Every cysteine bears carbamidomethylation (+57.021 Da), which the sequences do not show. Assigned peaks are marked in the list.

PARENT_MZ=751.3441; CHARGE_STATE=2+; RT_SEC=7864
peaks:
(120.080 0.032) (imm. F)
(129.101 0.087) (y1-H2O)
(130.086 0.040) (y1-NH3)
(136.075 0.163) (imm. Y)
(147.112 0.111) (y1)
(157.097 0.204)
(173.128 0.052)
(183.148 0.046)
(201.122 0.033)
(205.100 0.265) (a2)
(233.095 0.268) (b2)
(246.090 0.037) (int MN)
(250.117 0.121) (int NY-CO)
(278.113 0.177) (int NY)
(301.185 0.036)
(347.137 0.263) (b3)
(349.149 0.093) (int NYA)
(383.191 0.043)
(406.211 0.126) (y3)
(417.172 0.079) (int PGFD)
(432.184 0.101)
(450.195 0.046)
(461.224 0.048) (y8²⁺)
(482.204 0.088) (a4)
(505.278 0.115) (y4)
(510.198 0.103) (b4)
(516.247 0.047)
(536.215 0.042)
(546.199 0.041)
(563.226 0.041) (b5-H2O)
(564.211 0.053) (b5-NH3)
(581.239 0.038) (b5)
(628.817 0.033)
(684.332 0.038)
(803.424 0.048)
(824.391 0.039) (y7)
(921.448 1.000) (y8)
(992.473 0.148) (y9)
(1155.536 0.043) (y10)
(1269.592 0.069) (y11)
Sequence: TMNYAPGFDVCVK
How sure: confident
Other contenders: none
Calculated mass: 1500.6741 Da
Mass error: -0.3 ppm
Explained intensity: 82%
Cleavages seen: 8 of 12
Protein: Mucin-2 (MUC2, Q02817)
Order taken from the database: T1-M2, G7-D9, C11-V12

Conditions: Derived from Homo sapiens. Fragmented using HCD.